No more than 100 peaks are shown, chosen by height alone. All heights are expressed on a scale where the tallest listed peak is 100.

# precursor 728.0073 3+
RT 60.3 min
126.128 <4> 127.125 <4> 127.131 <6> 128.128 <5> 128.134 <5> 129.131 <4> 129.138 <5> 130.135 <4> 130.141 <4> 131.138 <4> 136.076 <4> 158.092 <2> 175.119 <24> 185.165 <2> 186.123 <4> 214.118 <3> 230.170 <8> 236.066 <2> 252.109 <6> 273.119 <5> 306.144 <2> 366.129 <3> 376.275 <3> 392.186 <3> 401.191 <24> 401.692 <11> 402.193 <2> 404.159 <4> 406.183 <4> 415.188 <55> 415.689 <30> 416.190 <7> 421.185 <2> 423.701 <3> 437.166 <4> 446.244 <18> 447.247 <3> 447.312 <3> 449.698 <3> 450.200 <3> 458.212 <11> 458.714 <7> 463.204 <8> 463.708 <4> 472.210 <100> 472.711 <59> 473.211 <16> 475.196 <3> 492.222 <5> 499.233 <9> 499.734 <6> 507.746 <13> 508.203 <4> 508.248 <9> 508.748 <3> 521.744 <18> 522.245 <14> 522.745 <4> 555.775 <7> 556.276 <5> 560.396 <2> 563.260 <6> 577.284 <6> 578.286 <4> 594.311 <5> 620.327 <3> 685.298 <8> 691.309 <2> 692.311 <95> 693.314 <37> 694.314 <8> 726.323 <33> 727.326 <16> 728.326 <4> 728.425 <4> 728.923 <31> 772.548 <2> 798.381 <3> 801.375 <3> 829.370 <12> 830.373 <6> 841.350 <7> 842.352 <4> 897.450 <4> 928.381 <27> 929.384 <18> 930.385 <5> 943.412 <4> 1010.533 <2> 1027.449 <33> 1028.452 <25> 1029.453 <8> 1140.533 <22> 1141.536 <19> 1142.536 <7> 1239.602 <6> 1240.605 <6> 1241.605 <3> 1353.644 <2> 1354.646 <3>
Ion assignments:
y1	175.119
y3	421.185
y4	492.222
y5	563.260
y6	726.323
y7	841.350
y8	928.381
y9	1027.449
y10	1140.533
y11	1239.602
y12	1353.644
b2	446.244
b3	577.284
b4	692.311
b5	829.370
b5^2+	415.188
b6	943.412
b6^2+	472.210
b7^2+	521.744
y1-NH3	158.092
y2-NH3	273.119
y3-NH3	404.159
y4-NH3	475.196
b5-H2O^2+	406.183
b6-H2O^2+	463.204
b12-H2O^2+	801.375
internal NV-CO	186.123
internal NV	214.118
internal HN	252.109
internal YAA	306.144
internal SDY	366.129
internal SDYA	437.166
imm Y	136.076
tag ion	230.170
reporter ion	126.128
reporter ion	127.125
reporter ion	127.131
reporter ion	128.128
reporter ion	128.134
reporter ion	129.131
reporter ion	129.138
reporter ion	130.135
reporter ion	130.141
reporter ion	131.138
b5^2+ isotope	415.689
b5^2+ 2nd isotope	416.190
b2 isotope	447.247
b6-H2O^2+ isotope	463.708
b6^2+ isotope	472.711
b6^2+ 2nd isotope	473.211
b7^2+ isotope	522.245
b7^2+ 2nd isotope	522.745
b3 isotope	578.286
b4 isotope	693.314
b4 2nd isotope	694.314
y6 isotope	727.326
y6 2nd isotope	728.326
b5 isotope	830.373
y7 isotope	842.352
y8 isotope	929.384
y8 2nd isotope	930.385
y9 isotope	1028.452
y9 2nd isotope	1029.453
y10 isotope	1141.536
y10 2nd isotope	1142.536
y11 isotope	1240.605
y11 2nd isotope	1241.605
y12 isotope	1354.646
Matches:
1. [+229.1629]-TDMDHNVIVSDYAAMDR	high
Modifications: a TMT 6/10/11-plex tag on the N-terminus
Precursor error: -1.5 ppm
Cleavages seen: 14 of 16
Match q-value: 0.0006
Source protein: T-complex protein 1 subunit delta (CCT4, Q9VK69)
Protein positions: 252-268
Protein's organism: Drosophila melanogaster
Observed mass: 2181.000 Da

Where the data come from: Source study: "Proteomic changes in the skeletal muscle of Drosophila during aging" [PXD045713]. The sample was sourced from Drosophila melanogaster. The sample: run type: fraction series; strain: w1118; material: thorax (skeletal muscle), male; mixed conditions: age 1 week and 8 weeks; fraction: 3. Protease: trypsin. Precursors were fragmented using HCD; instrument: Orbitrap Fusion.